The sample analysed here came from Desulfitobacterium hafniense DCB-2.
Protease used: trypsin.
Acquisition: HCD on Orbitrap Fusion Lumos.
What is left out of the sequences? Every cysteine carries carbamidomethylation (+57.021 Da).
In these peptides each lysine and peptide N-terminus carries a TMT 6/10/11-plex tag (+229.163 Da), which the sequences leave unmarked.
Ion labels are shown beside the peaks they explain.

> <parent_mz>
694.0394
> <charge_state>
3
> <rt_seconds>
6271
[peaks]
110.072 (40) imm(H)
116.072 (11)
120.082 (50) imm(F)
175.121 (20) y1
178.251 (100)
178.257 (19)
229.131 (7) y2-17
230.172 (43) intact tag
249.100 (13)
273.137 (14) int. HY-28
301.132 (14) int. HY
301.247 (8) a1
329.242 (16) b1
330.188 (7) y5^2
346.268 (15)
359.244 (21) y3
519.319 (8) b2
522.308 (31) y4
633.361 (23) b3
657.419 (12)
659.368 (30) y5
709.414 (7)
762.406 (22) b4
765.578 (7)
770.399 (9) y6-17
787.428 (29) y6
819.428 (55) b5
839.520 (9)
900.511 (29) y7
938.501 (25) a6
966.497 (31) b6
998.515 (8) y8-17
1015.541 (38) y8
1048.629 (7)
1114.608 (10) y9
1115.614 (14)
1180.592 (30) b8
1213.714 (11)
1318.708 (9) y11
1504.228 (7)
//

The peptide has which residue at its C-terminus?
R = arginine.

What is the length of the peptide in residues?
15 residues long.

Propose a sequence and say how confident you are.
- VW(+3.99)NEGFVDIQHYIAR (confidence 90%)

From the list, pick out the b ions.
b1, b2, b3, b4, b5, b6 and b8.

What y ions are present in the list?
y1, y3, y4, y5, y6, y7, y8, y9 and y11.